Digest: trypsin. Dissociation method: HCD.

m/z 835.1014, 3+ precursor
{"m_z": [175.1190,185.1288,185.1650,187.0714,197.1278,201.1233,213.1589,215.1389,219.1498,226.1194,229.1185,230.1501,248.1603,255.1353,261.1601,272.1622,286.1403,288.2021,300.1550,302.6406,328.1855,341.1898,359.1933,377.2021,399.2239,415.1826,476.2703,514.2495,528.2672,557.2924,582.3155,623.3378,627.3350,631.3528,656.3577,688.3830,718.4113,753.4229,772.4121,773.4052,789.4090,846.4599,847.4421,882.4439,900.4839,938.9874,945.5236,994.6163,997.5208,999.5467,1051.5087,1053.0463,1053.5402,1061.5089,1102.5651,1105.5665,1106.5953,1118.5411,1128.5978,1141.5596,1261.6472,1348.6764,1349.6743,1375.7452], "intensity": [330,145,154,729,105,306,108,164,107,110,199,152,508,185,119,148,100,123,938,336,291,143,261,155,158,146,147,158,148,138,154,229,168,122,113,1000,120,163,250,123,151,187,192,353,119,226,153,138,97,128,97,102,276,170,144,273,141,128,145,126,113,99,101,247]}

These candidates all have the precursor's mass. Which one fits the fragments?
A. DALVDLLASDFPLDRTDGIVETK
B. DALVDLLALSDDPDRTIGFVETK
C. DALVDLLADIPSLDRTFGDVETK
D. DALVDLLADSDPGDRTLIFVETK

It's D: DALVDLLADSDPGDRTLIFVETK. Matched b and y ions per candidate: 12 for A, 13 for B, 13 for C and 16 for D.

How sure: high
Assignments: 688.3830 -> y12++ | 300.1550 -> b3 | 187.0714 -> b2 | 248.1603 -> y2 | 882.4439 -> y16++ | 201.1233 -> internal DL-CO | 328.1855 -> internal LVD | 359.1933 -> y3-H2O | 1375.7452 -> y12 | 623.3378 -> y5 | 938.9874 -> y17++ | 229.1185 -> internal DL | 627.3350 -> b6 | 215.1389 -> internal TL | 399.2239 -> b4 | 514.2495 -> b5 | 377.2021 -> y3 | 185.1650 -> internal LV-CO | 230.1501 -> y2-H2O | 789.4090 -> y14++ | 272.1622 -> a3 | 476.2703 -> y4 | 185.1288 -> internal AL | 1102.5651 -> y20++ | 718.4113 -> y6-H2O | 261.1601 -> internal IF | 213.1589 -> internal LV | 197.1278 -> internal TL-H2O | 1053.0463 -> y19++